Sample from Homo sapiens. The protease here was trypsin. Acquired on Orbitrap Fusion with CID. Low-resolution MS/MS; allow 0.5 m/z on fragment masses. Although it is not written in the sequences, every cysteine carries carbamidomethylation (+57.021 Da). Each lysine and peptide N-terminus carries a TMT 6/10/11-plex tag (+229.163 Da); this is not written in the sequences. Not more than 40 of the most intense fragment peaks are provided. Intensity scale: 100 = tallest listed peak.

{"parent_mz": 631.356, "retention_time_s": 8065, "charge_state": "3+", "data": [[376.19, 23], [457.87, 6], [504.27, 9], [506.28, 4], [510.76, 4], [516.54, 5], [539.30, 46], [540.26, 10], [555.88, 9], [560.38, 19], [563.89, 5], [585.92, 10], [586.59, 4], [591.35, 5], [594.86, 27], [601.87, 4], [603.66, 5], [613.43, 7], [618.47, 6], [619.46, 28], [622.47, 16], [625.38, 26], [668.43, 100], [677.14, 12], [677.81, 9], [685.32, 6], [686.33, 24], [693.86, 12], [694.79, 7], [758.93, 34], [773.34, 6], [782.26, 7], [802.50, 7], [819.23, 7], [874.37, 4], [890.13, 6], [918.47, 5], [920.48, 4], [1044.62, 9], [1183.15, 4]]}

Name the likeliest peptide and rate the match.
* LAEIYVNSSFYK, probability 99%

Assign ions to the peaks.
376.19 y1 | 539.30 y2 | 540.26 y2 isotope | 560.38 b8++ | 594.86 b9-H2O++ | 603.66 b9++ | 625.38 p-H2O+++ | 668.43 b10-H2O++ | 677.14 b10++ | 686.33 y3 | 758.93 b11++ | 773.34 y4 | 918.47 b6

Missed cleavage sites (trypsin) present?
The peptide contains none.

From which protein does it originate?
Broad substrate specificity ATP-binding cassette transporter ABCG2 (ABCG2, Q9UNQ0), residues 332 to 343.